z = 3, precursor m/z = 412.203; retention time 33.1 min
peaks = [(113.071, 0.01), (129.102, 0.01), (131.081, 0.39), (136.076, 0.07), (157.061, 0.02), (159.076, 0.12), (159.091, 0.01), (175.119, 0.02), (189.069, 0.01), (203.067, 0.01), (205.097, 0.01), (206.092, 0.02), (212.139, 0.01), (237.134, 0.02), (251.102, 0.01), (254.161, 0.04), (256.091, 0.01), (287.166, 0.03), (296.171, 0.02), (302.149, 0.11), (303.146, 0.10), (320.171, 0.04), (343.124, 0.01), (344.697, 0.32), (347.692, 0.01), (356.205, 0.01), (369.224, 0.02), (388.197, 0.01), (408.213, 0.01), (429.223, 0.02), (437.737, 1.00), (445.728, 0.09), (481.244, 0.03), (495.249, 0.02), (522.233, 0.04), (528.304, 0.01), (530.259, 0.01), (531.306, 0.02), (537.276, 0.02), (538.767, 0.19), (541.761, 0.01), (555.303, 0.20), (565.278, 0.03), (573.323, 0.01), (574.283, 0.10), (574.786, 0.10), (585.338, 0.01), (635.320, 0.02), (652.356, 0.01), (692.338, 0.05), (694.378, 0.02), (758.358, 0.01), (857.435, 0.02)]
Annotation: y1 +W 205.097, y2 +P 302.149, y4 +PR 555.303, y5++ +R 356.205, y6++ +Y 437.737, y7++ +D 495.249, y8++ +S 538.767, y9++ +A 574.283, b2 +SA 159.076, y5-NH3 694.378, y5-NH3++ 347.692, y6-NH3 857.435, y6-NH3++ 429.223, y9-H2O++ 565.278, b4-H2O 343.124, a2 131.081, internal SD 203.067, internal RP 254.161, internal YR 320.171, internal SDYR 522.233, internal YRPR 573.323, immonium Y 136.076, immonium W 159.091, y9++ isotope 574.786
Sequence: SASDYRPRPW 0.99
PTMs: none; Explained intensity: 74%; Backbone bonds with an ion: 8 of 9; Protein match: Transmembrane protein 79 (TMEM79, Q9BSE2); Location: 384-393; Neutral mass: 1233.587 Da; Stretches of unproven order: P7-R8

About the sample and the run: The sample derives from Homo sapiens. Precursor fragmentation: HCD.